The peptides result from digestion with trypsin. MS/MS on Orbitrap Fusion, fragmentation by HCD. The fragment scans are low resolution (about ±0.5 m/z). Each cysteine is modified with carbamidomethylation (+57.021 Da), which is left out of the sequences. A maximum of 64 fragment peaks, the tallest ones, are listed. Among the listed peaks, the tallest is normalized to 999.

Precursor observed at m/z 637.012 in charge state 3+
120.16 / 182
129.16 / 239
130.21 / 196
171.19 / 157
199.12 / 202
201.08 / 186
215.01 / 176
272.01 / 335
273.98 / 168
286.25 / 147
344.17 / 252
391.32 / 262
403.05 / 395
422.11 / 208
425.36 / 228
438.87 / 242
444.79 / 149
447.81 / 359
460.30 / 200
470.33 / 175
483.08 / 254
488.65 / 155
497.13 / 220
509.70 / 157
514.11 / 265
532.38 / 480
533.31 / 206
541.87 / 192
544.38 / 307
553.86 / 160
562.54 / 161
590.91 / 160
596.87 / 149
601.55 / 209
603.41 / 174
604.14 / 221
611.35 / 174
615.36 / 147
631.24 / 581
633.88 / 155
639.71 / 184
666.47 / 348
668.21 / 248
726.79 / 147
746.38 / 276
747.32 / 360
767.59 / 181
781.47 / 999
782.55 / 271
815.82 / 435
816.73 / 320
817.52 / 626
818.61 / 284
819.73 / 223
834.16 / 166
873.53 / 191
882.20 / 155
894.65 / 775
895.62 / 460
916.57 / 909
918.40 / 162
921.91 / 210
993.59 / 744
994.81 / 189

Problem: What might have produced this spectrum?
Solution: ARIEPVDLVVADVEMPR (prob. 0.99)

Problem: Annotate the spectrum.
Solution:
* 171.19 = b3++
* 272.01 = y2
* 391.32 = b7++
* 403.05 = y3
* 447.81 = b8++
* 470.33 = b4
* 532.38 = y4
* 533.31 = y4 isotope
* 666.47 = b6
* 746.38 = y6
* 781.47 = b7
* 782.55 = b7 isotope
* 817.52 = y7
* 818.61 = y7 isotope
* 894.65 = b8
* 895.62 = b8 isotope
* 916.57 = y8
* 993.59 = b9